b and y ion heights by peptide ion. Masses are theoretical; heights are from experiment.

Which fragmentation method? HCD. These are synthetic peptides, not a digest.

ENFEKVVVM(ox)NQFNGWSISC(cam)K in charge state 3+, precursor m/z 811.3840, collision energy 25
147.113 <200> "y1",
244.093 <230> "b2",
307.143 <240> "y2",
391.161 <70> "b3",
394.175 <849> "y3",
476.221 <60> "y8 2+",
507.260 <250> "y4",
520.204 <50> "b4",
546.773 <70> "b9 2+",
549.755 <90> "y9 2+",
594.292 <619> "y5",
603.795 <110> "b10 2+",
613.785 <50> "y10 2+",
667.824 <539> "b11 2+",
670.806 <150> "y11 2+",
741.358 <250> "b12 2+",
744.324 <260> "y12 2+",
747.367 <260> "b6",
780.371 <200> "y6",
793.858 <130> "y13 2+",
798.380 <80> "b13 2+",
826.891 <110> "b14 2+",
837.392 <779> "y7",
846.436 <400> "b7",
945.504 <440> "b8",
951.435 <999> "y8",
956.974 <90> "y16 2+",
1021.495 <80> "y17 2+",
1092.539 <140> "b9",
1095.030 <220> "y18 2+",
1098.504 <939> "y9",
1206.582 <130> "b10",
1226.562 <90> "y10",
1340.605 <180> "y11"

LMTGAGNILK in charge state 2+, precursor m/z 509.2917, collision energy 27
147.113 <50> "y1",
245.132 <260> "b2",
260.197 <30> "y2",
346.180 <40> "b3",
387.229 <70> "y8 2+",
452.750 <30> "y9 2+",
544.345 <80> "y5",
615.382 <60> "y6",
672.404 <250> "y7",
773.452 <999> "y8",
904.492 <100> "y9"

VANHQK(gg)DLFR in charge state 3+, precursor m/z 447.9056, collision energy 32
171.113 <190> "b2",
175.119 <300> "y1",
285.156 <20> "b3",
322.187 <220> "y2",
396.709 <20> "b6 2+",
422.215 <30> "b4",
435.271 <559> "y3",
460.751 <20> "y6 2+",
529.281 <999> "y7 2+",
550.298 <470> "y4",
586.302 <400> "y8 2+",
621.821 <819> "y9 2+",
792.436 <430> "y5",
920.495 <649> "y6",
1057.554 <110> "y7"

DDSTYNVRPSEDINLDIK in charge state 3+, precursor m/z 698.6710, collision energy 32
147.113 <529> "y1",
231.061 <909> "b2",
260.197 <899> "y2",
318.093 <150> "b3",
375.224 <240> "y3",
419.141 <30> "b4",
488.308 <80> "y4",
572.298 <50> "y10 2+",
602.351 <140> "y5",
650.349 <320> "y11 2+",
699.883 <280> "y12 2+",
715.435 <120> "y6",
756.904 <789> "y13 2+",
838.436 <999> "y14 2+",
888.960 <480> "y15 2+",
932.476 <490> "y16 2+",
951.417 <40> "b8",
959.504 <30> "y8",
989.989 <20> "y17 2+",
1046.536 <50> "y9",
1143.589 <210> "y10",
1379.571 <20> "b12"

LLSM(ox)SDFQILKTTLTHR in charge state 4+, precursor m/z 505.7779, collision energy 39
156.593 <50> "y2 2+",
175.119 <509> "y1",
207.116 <50> "y3 2+",
227.175 <370> "b2",
312.178 <210> "y2",
314.207 <40> "b3",
413.226 <470> "y3",
428.754 <200> "y7 2+",
461.243 <40> "b4",
485.296 <70> "y8 2+",
526.310 <240> "y4",
541.838 <70> "y9 2+",
605.867 <80> "y10 2+",
627.357 <440> "y5",
663.302 <50> "b6",
679.401 <90> "y11 2+",
728.405 <999> "y6",
736.915 <40> "y12 2+",
780.431 <220> "y13 2+",
856.500 <589> "y7",
969.584 <440> "y8",
1082.668 <170> "y9",
1210.727 <30> "y10"

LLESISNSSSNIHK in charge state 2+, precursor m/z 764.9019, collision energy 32
147.113 <80> "y1",
227.175 <559> "b2",
284.172 <220> "y2",
356.218 <160> "b3",
397.256 <80> "y3",
443.250 <140> "b4",
487.239 <40> "y9 2+",
511.299 <40> "y4",
543.781 <40> "y10 2+",
598.331 <70> "y5",
651.818 <180> "y12 2+",
685.363 <150> "y6",
708.360 <60> "y13 2+",
772.395 <200> "y7",
886.438 <280> "y8",
973.470 <999> "y9",
1086.554 <210> "y10",
1173.586 <330> "y11",
1302.628 <310> "y12"

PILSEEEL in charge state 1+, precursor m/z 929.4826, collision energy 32
211.144 <999> "b2",
261.145 <50> "y2",
324.228 <210> "b3",
606.262 <60> "y5",
669.345 <80> "b6",
798.388 <190> "b7"